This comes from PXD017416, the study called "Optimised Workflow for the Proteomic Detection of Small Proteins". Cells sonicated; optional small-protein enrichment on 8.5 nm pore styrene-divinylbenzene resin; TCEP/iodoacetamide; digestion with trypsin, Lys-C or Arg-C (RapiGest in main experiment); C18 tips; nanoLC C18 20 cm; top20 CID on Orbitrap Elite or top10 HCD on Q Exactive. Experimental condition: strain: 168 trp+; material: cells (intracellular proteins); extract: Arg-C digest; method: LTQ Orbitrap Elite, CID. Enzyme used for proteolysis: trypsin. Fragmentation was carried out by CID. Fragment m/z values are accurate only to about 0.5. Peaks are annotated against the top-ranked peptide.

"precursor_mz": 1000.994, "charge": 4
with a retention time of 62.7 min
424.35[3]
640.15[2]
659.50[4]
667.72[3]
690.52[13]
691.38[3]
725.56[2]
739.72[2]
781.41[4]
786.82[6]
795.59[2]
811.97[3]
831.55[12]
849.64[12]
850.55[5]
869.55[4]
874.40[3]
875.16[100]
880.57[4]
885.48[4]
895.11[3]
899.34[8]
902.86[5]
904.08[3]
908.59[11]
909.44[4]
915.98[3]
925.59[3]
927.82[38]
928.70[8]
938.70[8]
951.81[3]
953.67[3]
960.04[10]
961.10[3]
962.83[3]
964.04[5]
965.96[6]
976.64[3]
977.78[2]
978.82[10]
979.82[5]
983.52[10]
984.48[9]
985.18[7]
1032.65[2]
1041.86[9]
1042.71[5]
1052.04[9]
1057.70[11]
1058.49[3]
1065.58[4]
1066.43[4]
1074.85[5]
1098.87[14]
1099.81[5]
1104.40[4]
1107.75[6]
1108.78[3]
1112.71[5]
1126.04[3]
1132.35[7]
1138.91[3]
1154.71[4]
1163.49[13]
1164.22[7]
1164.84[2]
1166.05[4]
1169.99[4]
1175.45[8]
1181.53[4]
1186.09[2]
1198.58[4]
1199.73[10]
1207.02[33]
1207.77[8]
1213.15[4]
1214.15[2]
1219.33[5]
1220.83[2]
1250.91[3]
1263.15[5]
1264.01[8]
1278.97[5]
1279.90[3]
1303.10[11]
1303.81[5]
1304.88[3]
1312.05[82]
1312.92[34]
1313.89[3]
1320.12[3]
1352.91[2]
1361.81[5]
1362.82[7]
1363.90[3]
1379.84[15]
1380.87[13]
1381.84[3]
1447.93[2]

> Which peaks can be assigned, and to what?
1352.91 = y11; 849.64 = y14++; 899.34 = y15++; 927.82 = y16++; 1041.86 = y18++; 1098.87 = y19++; 1163.49 = y20++; 1207.02 = y21++; 1312.05 = y23++; 875.16 = y23+++; 908.59 = y24+++; 1057.70 = y28+++; 831.55 = b7; 978.82 = b8; 1107.75 = b9; 1164.84 = b10; 1379.84 = b12; 690.52 = b12++ or a6; 979.82 = b8 isotope; 1108.78 = b9 isotope; 1380.87 = b12 isotope

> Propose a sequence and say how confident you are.
* YAILKEIFEGNTPLSENDIGVTEDQFDDAVNFLKR | high

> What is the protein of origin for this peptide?
Uncharacterized protein YjcQ (yjcQ, O31639), residues 8 to 42.

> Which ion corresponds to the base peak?
That peak, m/z 875.16, is y23+++: the last 23 residues (PLSENDIGVTEDQFDDAVNFLKR), charge 3+.

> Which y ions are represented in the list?
y11, y14, y15, y16, y18, y19, y20, y21, y23, y24 and y28.

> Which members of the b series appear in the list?
b7, b8, b9, b10 and b12.